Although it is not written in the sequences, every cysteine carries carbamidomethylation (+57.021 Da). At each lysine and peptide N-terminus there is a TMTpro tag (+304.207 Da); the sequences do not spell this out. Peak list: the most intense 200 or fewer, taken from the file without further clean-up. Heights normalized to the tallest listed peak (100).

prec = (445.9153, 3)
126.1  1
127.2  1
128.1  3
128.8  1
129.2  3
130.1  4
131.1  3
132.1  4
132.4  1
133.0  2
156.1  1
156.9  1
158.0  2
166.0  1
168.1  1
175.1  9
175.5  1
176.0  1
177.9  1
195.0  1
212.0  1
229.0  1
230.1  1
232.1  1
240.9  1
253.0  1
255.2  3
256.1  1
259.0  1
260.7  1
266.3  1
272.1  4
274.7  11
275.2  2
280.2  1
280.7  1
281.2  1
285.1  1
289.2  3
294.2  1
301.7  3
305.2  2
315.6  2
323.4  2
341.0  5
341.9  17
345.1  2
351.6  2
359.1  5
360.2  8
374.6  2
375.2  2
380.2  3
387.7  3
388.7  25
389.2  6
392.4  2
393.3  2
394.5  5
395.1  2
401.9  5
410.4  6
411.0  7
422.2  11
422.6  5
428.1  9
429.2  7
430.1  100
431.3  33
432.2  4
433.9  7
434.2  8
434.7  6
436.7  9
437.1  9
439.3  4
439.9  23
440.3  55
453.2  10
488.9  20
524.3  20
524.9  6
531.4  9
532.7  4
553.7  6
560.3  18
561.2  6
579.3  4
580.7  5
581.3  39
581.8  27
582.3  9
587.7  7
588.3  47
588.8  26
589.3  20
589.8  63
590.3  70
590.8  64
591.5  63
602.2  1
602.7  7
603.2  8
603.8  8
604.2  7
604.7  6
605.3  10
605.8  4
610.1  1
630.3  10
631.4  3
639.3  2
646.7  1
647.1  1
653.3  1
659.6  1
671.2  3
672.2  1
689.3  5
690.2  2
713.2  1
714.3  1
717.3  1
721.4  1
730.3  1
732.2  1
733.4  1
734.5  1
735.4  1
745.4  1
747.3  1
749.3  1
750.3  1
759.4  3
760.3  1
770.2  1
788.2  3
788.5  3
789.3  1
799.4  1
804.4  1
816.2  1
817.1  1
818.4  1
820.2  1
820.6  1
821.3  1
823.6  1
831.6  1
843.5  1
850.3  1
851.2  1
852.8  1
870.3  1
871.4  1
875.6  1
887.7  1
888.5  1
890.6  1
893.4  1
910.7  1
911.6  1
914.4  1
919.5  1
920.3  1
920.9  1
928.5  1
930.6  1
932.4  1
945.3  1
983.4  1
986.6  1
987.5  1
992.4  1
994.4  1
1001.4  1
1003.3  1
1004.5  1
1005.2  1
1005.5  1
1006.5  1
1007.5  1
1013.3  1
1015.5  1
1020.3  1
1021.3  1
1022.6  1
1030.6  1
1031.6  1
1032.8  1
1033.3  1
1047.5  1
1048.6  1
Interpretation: SRVEEAANR (0.99)
Modifications: only the fixed ones; Monoisotopic mass: 1334.7227 Da; Matched intensity: 22%; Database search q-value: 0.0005; Protein: Toxin-antitoxin system HicB family antitoxin (KY5_5707, A0A291QH09); Observed mass: 1334.724 Da
Matched peaks:
| m/z | ion |
|---|---|
| 175.1 | y1 |
| 289.2 | y2 |
| 360.2 | y3 |
| 560.3 | y5 |
| 689.3 | y6 |
| 788.5 | y7 |
| 274.7 | b2++ |
| 388.7 | b4++ |
| 453.2 | b5++ |
| 488.9 | b6++ |
| 524.3 | b7++ |
| 581.3 | b8++ |
| 531.4 | b2-NH3 |
| 630.3 | b3-NH3 |
| 440.3 | p-H2O+++ |
| 561.2 | y5 iso1 |
| 631.4 | b3-NH3 iso1 |
| 690.2 | y6 iso1 |

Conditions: The material is from Streptomyces formicae. The sample: material: whole-cell biomass; medium: SFM agar; time: 5 days growth. Protein cleavage by trypsin. Spectra from Orbitrap Eclipse, fragmentation method CID. The fragment scans are low resolution (about ±0.5 m/z).